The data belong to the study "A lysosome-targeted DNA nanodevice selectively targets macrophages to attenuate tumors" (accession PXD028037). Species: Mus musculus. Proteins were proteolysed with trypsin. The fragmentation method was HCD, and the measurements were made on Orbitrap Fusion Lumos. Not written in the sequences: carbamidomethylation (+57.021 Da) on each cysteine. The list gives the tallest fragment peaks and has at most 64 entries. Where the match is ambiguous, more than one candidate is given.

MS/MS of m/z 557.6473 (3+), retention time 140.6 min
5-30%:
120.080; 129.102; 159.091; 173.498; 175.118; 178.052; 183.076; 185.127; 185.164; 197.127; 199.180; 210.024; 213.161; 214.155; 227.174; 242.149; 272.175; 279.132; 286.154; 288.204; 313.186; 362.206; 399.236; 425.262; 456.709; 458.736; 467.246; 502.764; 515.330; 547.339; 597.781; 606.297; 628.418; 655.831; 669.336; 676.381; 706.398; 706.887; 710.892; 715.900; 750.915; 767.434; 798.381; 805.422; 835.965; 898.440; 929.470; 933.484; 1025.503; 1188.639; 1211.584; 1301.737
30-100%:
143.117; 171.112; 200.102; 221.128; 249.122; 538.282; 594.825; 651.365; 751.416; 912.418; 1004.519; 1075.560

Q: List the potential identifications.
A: GIAQIIAAQEEMLRK
Match confidence: firm, 99%

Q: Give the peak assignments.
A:
m/z 547.339: y4
m/z 676.381: y5
m/z 805.422: y6
m/z 933.484: y7
m/z 467.246: y7(2+)
m/z 1004.519: y8
m/z 502.764: y8(2+)
m/z 1075.560: y9
m/z 538.282: y9(2+)
m/z 1188.639: y10
m/z 594.825: y10(2+)
m/z 1301.737: y11
m/z 651.365: y11(2+)
m/z 750.915: y13(2+)
m/z 171.112: b2
m/z 242.149: b3
m/z 129.102: y1-H2O
m/z 458.736: y7-NH3(2+)
m/z 706.398: y12-H2O(2+)
m/z 706.887: y12-NH3(2+)
m/z 143.117: a2
m/z 214.155: a3
m/z 835.965: parent(2+)
m/z 185.127: int(IA)
m/z 199.180: int(II-CO)
m/z 200.102: int(AQ)
m/z 227.174: int(II)
m/z 313.186: int(IAQ)
m/z 751.416: y13(2+) iso1

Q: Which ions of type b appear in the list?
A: b2 and b3.

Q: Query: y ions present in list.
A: y4, y5, y6, y7, y8, y9, y10, y11 and y13.